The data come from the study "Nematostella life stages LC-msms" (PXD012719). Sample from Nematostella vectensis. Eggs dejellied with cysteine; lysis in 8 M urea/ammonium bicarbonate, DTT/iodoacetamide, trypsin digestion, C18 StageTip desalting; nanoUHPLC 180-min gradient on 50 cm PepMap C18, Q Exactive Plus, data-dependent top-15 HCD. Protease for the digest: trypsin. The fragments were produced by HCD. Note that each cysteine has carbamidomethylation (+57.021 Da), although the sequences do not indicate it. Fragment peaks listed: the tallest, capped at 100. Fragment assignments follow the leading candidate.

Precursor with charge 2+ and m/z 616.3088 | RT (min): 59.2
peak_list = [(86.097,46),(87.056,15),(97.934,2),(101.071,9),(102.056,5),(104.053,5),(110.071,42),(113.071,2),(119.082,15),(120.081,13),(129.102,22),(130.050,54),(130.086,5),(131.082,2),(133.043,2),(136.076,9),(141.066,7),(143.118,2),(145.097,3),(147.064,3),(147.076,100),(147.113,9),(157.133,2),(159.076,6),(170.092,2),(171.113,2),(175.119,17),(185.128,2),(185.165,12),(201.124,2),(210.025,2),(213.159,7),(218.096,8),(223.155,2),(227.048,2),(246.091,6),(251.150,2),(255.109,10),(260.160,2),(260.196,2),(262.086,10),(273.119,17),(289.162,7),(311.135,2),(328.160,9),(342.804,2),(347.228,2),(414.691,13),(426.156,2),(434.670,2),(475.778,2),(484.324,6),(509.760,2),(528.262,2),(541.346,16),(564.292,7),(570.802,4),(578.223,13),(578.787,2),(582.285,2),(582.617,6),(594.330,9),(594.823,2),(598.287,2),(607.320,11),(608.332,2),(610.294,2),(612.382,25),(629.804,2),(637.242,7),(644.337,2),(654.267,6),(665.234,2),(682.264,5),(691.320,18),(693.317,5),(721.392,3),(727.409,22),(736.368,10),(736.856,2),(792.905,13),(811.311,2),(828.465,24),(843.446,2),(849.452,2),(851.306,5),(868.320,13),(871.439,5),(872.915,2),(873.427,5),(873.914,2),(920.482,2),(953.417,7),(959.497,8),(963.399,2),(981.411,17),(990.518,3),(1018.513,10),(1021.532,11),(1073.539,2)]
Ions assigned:
  86.097 immonium L/I
  87.056 immonium N
  104.053 immonium M
  131.082 a2
  141.066 b2-18
  159.076 b2
  175.119 y1
  255.109 b3-18
  273.119 b3
  484.324 y4
  541.346 y5
  578.787 y11-18^2+
  612.382 y6
  727.409 y7
  959.497 y9
  1073.539 y10
Assignment: GTNMTDAGPLVR
Probability: 99%
Modified residues: none | Elemental formula: C50H86N16O18S | Theoretical neutral mass: 1230.6027 Da | Matched intensity: 24% | Cleavages seen: 7 of 11 | Organism: Nematostella vectensis | Precursor neutral mass: 1230.603 Da | Stretches of unproven order: G1-T2, M4-T5, P9-V11